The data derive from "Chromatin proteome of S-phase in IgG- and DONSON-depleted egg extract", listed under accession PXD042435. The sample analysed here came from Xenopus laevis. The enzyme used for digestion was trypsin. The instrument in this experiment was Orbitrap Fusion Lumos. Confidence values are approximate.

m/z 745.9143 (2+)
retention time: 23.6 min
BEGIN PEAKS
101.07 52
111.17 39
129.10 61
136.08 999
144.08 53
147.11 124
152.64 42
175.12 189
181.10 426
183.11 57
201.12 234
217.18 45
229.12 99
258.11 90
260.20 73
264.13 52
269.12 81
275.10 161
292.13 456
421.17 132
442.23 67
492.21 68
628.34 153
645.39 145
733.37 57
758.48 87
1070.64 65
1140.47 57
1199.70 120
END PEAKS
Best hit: YQEALQLGSQLLK - 0.99
Modifications: none | Calculated mass: 1489.8140 Da | Error: +0.0 ppm | Intensity explained: 64% | Cleavages seen: 7 of 12 | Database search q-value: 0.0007 | Protein match: PCI domain-containing protein (XELAEV_18046070mg, A0A974BSZ1) | Location: 143-155 | Measured neutral mass: 1489.814 Da
Explained peaks:
101.07	imm Q
129.10	y1-H2O
136.08	imm Y
147.11	y1
258.11	internal QE
260.20	y2
264.13	a2
275.10	b2-NH3
292.13	b2
421.17	b3
442.23	internal QEAL
492.21	b4
645.39	y6
758.48	y7
1070.64	y10
1199.70	y11